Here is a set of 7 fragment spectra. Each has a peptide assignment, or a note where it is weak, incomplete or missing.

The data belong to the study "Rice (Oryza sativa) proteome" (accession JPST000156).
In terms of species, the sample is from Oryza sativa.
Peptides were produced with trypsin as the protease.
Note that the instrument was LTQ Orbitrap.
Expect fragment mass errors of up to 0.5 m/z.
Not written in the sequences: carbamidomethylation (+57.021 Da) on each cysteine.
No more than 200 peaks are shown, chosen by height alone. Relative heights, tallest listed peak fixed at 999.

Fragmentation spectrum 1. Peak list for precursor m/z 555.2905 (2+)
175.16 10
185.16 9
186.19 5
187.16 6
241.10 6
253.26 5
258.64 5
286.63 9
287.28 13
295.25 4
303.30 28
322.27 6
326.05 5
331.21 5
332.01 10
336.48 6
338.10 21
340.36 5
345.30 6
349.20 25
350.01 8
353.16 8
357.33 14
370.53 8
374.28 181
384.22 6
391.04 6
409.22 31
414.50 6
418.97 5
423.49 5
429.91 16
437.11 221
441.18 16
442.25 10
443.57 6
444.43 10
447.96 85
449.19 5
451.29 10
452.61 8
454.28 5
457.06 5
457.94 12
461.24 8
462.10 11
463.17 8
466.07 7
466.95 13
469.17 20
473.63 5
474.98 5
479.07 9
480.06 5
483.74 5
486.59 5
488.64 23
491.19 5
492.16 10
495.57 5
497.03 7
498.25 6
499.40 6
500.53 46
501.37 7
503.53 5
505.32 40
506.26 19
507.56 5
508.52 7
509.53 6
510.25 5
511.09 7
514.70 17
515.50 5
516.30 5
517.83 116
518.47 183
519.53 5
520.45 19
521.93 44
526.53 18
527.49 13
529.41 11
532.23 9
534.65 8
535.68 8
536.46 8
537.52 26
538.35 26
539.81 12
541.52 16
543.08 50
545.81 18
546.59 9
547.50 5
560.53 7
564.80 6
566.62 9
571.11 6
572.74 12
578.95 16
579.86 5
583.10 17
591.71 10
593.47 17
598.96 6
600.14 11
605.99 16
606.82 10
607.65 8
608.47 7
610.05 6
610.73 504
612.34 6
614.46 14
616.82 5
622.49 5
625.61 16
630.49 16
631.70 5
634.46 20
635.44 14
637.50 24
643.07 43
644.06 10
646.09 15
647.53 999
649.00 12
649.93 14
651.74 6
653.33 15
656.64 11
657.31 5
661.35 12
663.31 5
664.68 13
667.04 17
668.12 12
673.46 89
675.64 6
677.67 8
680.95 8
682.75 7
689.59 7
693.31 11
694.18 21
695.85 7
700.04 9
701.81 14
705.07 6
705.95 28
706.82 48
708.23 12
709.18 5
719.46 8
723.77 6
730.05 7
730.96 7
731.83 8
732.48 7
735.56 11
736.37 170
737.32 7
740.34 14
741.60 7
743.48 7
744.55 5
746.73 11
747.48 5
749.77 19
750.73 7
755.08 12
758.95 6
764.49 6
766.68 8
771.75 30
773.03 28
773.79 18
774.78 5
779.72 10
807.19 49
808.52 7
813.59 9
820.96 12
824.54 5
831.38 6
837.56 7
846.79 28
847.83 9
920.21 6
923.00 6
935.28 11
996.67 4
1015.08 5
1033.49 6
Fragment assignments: y2 = 303.30 | b3 = 338.10 | y3 = 374.28 | a4 = 409.22 | b4 = 437.11 | y5 = 673.46 | b6 = 736.37 | b6 isotope = 737.32
Putative IDs:
- [Gln->pyro-Glu]-QPEVLWAQR | 55%
- none of these | 45%

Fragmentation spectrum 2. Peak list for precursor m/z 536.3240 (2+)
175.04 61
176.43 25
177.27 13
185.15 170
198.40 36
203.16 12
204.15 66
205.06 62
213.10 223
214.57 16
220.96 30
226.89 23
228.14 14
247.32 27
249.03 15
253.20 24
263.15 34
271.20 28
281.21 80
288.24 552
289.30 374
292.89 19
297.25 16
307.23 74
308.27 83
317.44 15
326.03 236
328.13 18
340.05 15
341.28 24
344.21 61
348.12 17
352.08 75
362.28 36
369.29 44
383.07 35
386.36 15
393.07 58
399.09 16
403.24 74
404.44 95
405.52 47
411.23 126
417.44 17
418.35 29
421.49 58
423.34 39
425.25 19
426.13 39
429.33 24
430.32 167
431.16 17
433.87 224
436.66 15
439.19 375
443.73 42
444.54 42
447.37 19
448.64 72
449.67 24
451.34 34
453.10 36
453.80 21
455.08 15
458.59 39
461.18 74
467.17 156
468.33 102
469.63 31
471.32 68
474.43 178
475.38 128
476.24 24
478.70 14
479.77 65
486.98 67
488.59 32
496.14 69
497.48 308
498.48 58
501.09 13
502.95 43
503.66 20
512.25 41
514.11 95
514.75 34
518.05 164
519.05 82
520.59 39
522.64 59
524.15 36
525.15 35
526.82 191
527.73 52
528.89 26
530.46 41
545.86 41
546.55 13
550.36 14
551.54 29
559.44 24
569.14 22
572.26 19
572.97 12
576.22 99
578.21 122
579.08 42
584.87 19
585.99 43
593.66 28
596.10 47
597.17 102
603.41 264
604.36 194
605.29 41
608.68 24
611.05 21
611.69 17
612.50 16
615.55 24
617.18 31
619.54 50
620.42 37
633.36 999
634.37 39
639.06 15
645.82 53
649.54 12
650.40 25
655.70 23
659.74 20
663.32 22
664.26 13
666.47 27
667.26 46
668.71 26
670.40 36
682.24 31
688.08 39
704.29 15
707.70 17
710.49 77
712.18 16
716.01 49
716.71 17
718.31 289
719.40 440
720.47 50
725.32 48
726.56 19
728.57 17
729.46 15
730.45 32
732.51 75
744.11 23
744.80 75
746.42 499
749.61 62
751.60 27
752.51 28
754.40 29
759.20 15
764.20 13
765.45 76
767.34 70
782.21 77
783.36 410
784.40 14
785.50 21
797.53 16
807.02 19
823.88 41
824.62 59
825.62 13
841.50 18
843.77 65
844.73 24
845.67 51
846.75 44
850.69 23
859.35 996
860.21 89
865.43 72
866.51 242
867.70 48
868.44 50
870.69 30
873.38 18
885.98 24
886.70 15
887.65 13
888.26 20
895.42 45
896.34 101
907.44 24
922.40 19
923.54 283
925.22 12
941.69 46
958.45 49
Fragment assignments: a2 = 185.15 | y2 = 204.15 | b2 = 213.10 | b3-18 or y7-18^2 = 308.27 | b3 = 326.03 | a4 = 411.23 | y9^2 = 430.32 | b4 = 439.19 | y5 = 461.18 | y6 = 576.22 | y7 = 633.36 | y7 isotope = 634.37 | y8 = 746.42 | b8 = 767.34 | y9 = 859.35 | y9 isotope = 860.21 | b9 = 868.44 | b10-18 = 907.44 | y10 = 958.45
Putative IDs:
- LVLLGDVGTGK | 98%
Chemical formula: C48H86N12O15
Matched intensity: 30%

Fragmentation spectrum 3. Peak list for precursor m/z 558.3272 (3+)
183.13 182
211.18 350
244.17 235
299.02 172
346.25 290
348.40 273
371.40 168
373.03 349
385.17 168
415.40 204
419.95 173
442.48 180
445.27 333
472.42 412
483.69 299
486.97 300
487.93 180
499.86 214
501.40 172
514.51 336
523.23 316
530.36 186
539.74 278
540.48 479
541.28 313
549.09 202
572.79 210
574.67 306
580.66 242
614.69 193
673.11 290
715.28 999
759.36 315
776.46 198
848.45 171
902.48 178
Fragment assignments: none
Putative IDs: unknown

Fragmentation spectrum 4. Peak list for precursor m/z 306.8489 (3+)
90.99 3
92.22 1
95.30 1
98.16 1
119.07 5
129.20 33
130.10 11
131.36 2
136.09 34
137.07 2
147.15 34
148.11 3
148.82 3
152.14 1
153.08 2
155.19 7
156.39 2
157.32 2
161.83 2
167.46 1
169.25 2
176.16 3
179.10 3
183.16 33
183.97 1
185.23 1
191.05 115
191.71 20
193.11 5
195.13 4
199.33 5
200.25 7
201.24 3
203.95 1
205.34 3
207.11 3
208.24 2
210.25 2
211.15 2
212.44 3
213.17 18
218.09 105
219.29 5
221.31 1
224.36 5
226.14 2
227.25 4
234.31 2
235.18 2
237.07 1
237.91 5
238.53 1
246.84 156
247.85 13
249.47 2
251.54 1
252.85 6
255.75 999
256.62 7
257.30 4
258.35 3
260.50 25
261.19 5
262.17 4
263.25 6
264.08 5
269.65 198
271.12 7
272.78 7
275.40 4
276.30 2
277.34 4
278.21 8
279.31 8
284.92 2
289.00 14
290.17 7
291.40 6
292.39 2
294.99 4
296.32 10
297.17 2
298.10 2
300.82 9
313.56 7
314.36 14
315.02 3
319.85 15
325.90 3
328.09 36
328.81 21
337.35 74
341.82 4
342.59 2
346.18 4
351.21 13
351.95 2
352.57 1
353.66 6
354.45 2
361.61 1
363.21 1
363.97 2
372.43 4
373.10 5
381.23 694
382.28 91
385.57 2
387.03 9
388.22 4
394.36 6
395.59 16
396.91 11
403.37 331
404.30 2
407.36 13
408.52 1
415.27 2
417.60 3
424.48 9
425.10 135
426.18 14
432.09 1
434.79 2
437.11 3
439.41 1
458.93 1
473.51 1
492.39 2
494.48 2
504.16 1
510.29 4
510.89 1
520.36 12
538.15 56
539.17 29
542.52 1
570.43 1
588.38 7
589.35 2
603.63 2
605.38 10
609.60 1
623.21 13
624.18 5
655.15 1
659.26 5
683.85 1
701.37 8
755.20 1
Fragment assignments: immonium Y = 136.09 | y1 = 147.15 | y3^2 = 191.05 | y2 = 218.09 | y4-17^2 = 246.84 | b4^2 = 269.65 | y3 = 381.23 | b4 = 538.15
Putative IDs:
- RPRQYAK | 50%
- none of these | 50%

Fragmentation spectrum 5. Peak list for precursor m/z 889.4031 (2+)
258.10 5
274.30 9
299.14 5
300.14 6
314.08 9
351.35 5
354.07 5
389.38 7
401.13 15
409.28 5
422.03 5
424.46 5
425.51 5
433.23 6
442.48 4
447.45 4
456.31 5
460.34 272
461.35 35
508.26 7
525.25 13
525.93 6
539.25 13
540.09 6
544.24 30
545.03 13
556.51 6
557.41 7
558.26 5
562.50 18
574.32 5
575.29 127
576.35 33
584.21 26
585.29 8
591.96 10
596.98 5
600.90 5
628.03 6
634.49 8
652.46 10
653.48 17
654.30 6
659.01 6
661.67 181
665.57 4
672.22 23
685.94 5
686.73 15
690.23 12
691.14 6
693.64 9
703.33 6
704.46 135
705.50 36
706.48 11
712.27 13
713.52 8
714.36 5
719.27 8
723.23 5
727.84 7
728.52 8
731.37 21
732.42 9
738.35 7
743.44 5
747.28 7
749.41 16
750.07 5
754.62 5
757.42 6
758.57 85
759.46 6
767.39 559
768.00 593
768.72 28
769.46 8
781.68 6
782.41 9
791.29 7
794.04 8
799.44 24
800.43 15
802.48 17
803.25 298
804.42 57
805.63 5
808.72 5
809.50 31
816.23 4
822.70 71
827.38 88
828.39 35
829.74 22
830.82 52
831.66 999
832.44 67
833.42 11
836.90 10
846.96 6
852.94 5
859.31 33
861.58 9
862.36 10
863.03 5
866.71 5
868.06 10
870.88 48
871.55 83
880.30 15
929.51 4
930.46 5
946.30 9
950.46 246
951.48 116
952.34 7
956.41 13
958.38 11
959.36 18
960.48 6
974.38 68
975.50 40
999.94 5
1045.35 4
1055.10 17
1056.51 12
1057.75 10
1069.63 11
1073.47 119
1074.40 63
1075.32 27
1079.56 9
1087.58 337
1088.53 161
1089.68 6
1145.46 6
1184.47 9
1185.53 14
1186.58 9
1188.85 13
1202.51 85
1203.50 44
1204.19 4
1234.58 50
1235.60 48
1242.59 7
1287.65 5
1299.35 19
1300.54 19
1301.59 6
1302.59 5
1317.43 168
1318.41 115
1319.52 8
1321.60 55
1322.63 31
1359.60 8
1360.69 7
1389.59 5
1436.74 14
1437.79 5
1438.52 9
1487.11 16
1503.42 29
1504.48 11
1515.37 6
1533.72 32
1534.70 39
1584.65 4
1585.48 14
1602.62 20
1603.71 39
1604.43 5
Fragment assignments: none
Putative IDs: not identified

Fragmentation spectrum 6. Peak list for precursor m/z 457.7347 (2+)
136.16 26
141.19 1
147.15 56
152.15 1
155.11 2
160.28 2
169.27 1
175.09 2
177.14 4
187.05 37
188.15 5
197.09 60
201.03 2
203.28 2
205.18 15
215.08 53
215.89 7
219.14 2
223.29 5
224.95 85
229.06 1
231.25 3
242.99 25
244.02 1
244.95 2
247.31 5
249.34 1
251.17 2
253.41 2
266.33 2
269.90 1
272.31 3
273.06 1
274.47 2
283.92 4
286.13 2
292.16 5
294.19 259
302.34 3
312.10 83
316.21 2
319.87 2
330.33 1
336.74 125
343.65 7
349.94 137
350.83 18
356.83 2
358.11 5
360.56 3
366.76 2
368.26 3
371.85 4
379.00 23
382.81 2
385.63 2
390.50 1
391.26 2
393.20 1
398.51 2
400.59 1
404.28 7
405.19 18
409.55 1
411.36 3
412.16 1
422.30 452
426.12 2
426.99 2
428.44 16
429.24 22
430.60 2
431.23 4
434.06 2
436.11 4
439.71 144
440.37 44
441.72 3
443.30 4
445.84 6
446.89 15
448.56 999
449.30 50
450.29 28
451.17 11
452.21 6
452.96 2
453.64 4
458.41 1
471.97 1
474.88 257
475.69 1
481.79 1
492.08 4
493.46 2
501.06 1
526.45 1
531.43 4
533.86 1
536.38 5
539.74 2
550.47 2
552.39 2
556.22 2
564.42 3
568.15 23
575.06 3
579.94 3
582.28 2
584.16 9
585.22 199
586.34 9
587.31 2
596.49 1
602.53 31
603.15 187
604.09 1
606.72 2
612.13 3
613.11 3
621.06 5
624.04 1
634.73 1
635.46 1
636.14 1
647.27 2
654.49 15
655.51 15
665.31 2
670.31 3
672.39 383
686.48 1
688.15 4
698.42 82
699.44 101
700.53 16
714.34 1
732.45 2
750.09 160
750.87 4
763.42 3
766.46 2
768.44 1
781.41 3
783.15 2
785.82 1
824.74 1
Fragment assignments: immonium Y = 136.16 | y1 = 147.15 | a2 = 215.08 | y2 = 294.19 | b3-18 = 312.10 | y5^2 = 336.74 | y3 = 422.30 | precursor-18^2 = 448.56 | y4 = 585.22 | y4 isotope = 586.34 | b5-18 = 603.15 | b5-18 isotope = 604.09 | y5 = 672.39
Putative IDs:
- EISYQFK | 90%
Chemical formula: C43H63N9O13
Matched intensity: 62%
Protein's organism: Oryza sativa

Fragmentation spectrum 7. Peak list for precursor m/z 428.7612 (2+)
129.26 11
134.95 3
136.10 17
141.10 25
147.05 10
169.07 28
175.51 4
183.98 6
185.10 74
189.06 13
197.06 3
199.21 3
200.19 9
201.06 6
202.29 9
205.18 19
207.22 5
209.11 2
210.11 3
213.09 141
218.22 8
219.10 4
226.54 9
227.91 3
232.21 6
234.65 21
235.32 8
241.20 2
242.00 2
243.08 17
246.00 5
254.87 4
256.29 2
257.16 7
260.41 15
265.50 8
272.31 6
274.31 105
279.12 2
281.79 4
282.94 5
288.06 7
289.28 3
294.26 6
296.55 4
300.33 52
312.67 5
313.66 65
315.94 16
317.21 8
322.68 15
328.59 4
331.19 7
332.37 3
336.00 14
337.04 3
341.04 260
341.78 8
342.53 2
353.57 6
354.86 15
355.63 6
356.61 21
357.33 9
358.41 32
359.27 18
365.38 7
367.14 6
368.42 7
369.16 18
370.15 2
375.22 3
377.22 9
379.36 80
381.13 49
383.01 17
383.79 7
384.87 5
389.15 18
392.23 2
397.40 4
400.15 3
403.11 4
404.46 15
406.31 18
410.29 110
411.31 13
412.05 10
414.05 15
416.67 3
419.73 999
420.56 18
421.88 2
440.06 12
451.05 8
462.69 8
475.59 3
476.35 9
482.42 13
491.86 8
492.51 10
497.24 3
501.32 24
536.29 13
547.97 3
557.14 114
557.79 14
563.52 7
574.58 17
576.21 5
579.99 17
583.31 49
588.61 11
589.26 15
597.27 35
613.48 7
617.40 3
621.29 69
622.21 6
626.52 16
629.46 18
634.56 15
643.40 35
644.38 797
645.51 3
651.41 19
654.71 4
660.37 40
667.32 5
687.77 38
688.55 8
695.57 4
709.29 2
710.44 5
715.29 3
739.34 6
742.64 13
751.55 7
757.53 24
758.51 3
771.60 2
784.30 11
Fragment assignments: a2 = 185.10 | b2 = 213.09 | b3 = 300.33 | precursor-18^2 = 419.73 | y5 = 557.14 | b6 = 597.27 | y6 = 644.38 | y6 isotope = 645.51 | y7 = 757.53 | y7 isotope = 758.51
Putative IDs:
- VLSPAEIK | 65%
- none of these | 35%